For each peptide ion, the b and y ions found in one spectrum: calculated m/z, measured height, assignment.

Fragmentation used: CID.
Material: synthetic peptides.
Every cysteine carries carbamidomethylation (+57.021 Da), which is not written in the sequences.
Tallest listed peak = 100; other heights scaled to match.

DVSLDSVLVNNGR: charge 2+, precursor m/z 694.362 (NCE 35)
215.103	2 (b2)
232.140	5 (y2)
302.135	5 (b3)
336.693	1 (y6(2+))
346.183	12 (y3)
386.227	1 (y7(2+))
415.219	5 (b4)
460.226	95 (y4)
487.257	1 (y9(2+))
530.246	12 (b5)
543.799	4 (y10(2+))
559.295	74 (y5)
587.315	30 (y11(2+))
617.278	12 (b6)
672.379	100 (y6)
716.346	29 (b7)
771.447	15 (y7)
829.430	53 (b8)
858.479	22 (y8)
928.499	62 (b9)
973.506	29 (y9)
1042.542	10 (b10)
1086.590	5 (y10)
1156.584	10 (b11)
1173.622	8 (y11)
1213.606	2 (b12)
1272.691	1 (y12)

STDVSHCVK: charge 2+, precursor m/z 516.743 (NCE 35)
147.113	9 (y1)
189.087	12 (b2)
246.181	7 (y2)
272.139	4 (y4(2+))
304.114	35 (b3)
314.140	2 (b6(2+))
315.655	6 (y5(2+))
365.189	14 (y6(2+))
394.156	45 (b7(2+))
403.182	97 (b4)
406.212	25 (y3)
422.703	68 (y7(2+))
473.227	31 (y8(2+))
490.214	70 (b5)
543.271	31 (y4)
627.273	33 (b6)
630.303	100 (y5)
729.371	32 (y6)
787.304	12 (b7)
844.398	39 (y7)
886.372	39 (b8)
945.446	1 (y8)

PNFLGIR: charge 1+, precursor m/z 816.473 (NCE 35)
288.203	9 (y2)
345.224	11 (y3)
359.171	100 (b3)
458.309	28 (y4)
472.255	57 (b4)
529.277	58 (b5)
605.377	50 (y5)
642.361	92 (b6)
719.420	18 (y6)

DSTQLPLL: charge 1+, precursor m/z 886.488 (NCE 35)
304.114	1 (b3)
342.239	20 (y3)
432.173	6 (b4)
455.323	11 (y4)
545.257	100 (b5)
583.381	2 (y5)
642.309	4 (b6)
684.429	2 (y6)
755.393	29 (b7)
771.461	1 (y7)

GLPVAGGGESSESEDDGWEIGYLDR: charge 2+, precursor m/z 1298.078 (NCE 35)
367.234	1 (b4)
403.230	2 (y3)
438.271	1 (b5)
495.293	1 (b6)
552.314	1 (b7)
566.293	3 (y4)
609.336	1 (b8)
623.315	19 (y5)
734.323	1 (y12(2+))
736.399	13 (y6)
738.378	2 (b9)
825.410	1 (b10)
842.360	1 (y14(2+))
865.441	16 (y7)
885.876	1 (y15(2+))
912.442	1 (b11)
929.392	1 (y16(2+))
1022.424	3 (y18(2+))
1041.485	4 (b12)
1051.521	5 (y8)
1079.446	3 (y20(2+))
1108.542	24 (y9)
1114.964	10 (y21(2+))
1128.517	2 (b13)
1164.499	1 (y22(2+))
1213.025	100 (y23(2+))
1223.569	12 (y10)
1257.559	4 (b14)
1269.567	2 (y24(2+))
1338.596	9 (y11)
1372.586	4 (b15)
1467.639	4 (y12)
1487.613	10 (b16)
1544.635	2 (b17)
1554.671	15 (y13)
1683.713	5 (y14)
1730.714	5 (b18)
1770.745	6 (y15)
1857.777	11 (y16)
1859.757	5 (b19)
1972.841	8 (b20)
1986.820	2 (y17)

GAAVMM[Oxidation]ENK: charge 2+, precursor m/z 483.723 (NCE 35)
147.113	12 (y1)
200.103	26 (b3)
261.156	21 (y2)
269.121	3 (y4(2+))
299.171	23 (b4)
334.641	5 (y5(2+))
384.175	15 (y6(2+))
390.198	17 (y3)
419.694	100 (y7(2+))
430.212	31 (b5)
455.212	28 (y8(2+))
537.234	17 (y4)
577.247	16 (b6)
668.274	90 (y5)
706.290	25 (b7)
767.343	34 (y6)
820.333	28 (b8)
838.380	31 (y7)

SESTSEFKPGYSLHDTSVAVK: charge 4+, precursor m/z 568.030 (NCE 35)
217.082	77 (b2)
246.181	1 (y2)
286.156	3 (y8(3+))
304.114	7 (b3)
317.218	1 (y3)
360.200	1 (y7(2+))
405.162	3 (b4)
407.215	1 (y11(3+))
416.287	1 (y4)
426.223	1 (y12(3+))
428.730	10 (y8(2+))
448.703	3 (b8(2+))
458.574	37 (y13(3+))
485.272	1 (y9(2+))
492.194	2 (b5)
503.319	2 (y5)
517.576	5 (b14(3+))
528.788	3 (y10(2+))
550.295	93 (y15(3+))
555.918	1 (b15(3+))
593.309	12 (y16(3+))
604.366	6 (y6)
607.272	1 (b11(2+))
610.320	1 (y11(2+))
618.611	1 (b17(3+))
621.236	2 (b6)
622.320	31 (y17(3+))
638.830	2 (y12(2+))
650.788	1 (b12(2+))
651.634	1 (b18(3+))
675.313	1 (b19(3+))
685.013	4 (y19(3+))
687.357	100 (y13(2+))
707.330	1 (b13(2+))
708.336	1 (b20(3+))
719.393	11 (y7)
751.404	5 (y14(2+))
768.305	3 (b7)
775.860	1 (b14(2+))
824.938	7 (y15(2+))
856.452	5 (y8)
889.460	1 (y16(2+))
896.400	2 (b8)
927.413	1 (b17(2+))
932.976	6 (y17(2+))
969.536	1 (y9)
976.947	1 (b18(2+))
983.499	1 (y18(2+))
993.452	1 (b9)
1012.466	1 (b19(2+))
1056.568	1 (y10)
1373.706	1 (y13)

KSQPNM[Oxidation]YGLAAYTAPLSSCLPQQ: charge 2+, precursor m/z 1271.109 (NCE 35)
372.188	13 (y3)
441.246	1 (b4)
485.272	3 (y4)
555.289	1 (b5)
589.287	1 (b11(2+))
645.302	2 (y5)
702.324	1 (b6)
721.343	1 (b13(2+))
732.334	3 (y6)
805.388	1 (b15(2+))
819.367	6 (y7)
861.930	1 (b16(2+))
865.387	8 (b7)
905.446	1 (b17(2+))
922.409	2 (b8)
932.451	1 (y8)
948.962	1 (b18(2+))
1028.977	2 (b19(2+))
1029.503	100 (y9)
1035.493	16 (b9)
1085.519	6 (b20(2+))
1100.541	29 (y10)
1106.530	22 (b10)
1134.045	1 (b21(2+))
1177.567	34 (b11)
1198.075	17 (b22(2+))
1201.588	19 (y11)
1340.630	25 (b12)
1364.651	23 (y12)
1435.689	14 (y13)
1441.678	23 (b13)
1506.726	8 (y14)
1512.715	83 (b14)
1609.768	1 (b15)
1619.810	1 (y15)
1676.831	5 (y16)
1722.852	11 (b16)
1809.884	5 (b17)
1839.895	1 (y17)
1896.916	5 (b18)
1986.930	1 (y18)

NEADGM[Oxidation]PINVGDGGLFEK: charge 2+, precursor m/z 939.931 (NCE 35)
276.155	1 (y2)
315.130	2 (b3)
423.224	5 (y3)
430.157	3 (b4)
461.237	1 (y9(2+))
487.178	1 (b5)
518.259	1 (y10(2+))
536.308	2 (y4)
593.329	2 (y5)
623.327	2 (y12(2+))
634.214	18 (b6)
650.351	14 (y6)
696.845	2 (y13(2+))
725.356	2 (y14(2+))
731.266	1 (b7)
765.378	4 (y7)
782.869	2 (y15(2+))
818.388	20 (y16(2+))
822.399	44 (y8)
844.351	13 (b8)
882.909	1 (y17(2+))
921.468	16 (y9)
958.393	4 (b9)
1035.510	40 (y10)
1057.462	17 (b10)
1114.483	1 (b11)
1148.595	2 (y11)
1229.510	8 (b12)
1245.647	100 (y12)
1286.532	1 (b13)
1343.553	1 (b14)
1392.683	3 (y13)
1449.704	10 (y14)
1456.637	3 (b15)
1564.731	6 (y15)
1603.706	2 (b16)
1635.768	1 (y16)
1732.748	2 (b17)

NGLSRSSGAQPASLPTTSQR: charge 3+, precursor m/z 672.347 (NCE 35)
246.132	1 (y4(2+))
285.156	5 (b3)
303.178	2 (y2)
308.164	1 (b6(2+))
345.182	10 (y6(2+))
372.188	4 (b4)
380.191	1 (b8(2+))
390.210	3 (y3)
401.725	3 (y7(2+))
445.241	4 (y8(2+))
479.739	16 (b10(2+))
480.759	3 (y9(2+))
491.257	4 (y4)
528.265	7 (b11(2+))
528.289	7 (b5)
529.285	67 (y10(2+))
563.784	24 (b12(2+))
592.305	9 (y5)
593.315	5 (y11(2+))
607.300	19 (b13(2+))
615.321	15 (b6)
657.344	12 (y13(2+))
663.842	77 (b14(2+))
689.358	100 (y6)
702.353	2 (b7)
712.368	3 (b15(2+))
744.376	4 (y15(2+))
759.374	5 (b8)
762.892	7 (b16(2+))
802.442	11 (y7)
813.416	7 (b17(2+))
822.427	5 (y16(2+))
830.411	12 (b9)
856.932	7 (b18(2+))
889.474	18 (y8)
920.961	7 (b19(2+))
922.485	5 (y18(2+))
950.995	2 (y19(2+))
958.470	46 (b10)
960.511	6 (y9)
1057.564	23 (y10)
1126.560	1 (b12)
1213.592	2 (b13)
1326.676	5 (b14)

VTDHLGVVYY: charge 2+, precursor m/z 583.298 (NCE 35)
182.081	13 (y1)
201.123	1 (b2)
316.150	1 (b3)
345.145	70 (y2)
361.695	1 (b7(2+))
411.229	2 (b8(2+))
444.213	14 (y3)
453.209	1 (b4)
483.240	1 (y8(2+))
492.761	37 (b9(2+))
533.764	1 (y9(2+))
543.281	1 (y4)
566.293	4 (b5)
600.303	1 (y5)
623.315	2 (b6)
713.387	1 (y6)
722.383	35 (b7)
821.452	100 (b8)
850.446	1 (y7)
965.473	3 (y8)
984.515	53 (b9)
1066.520	1 (y9)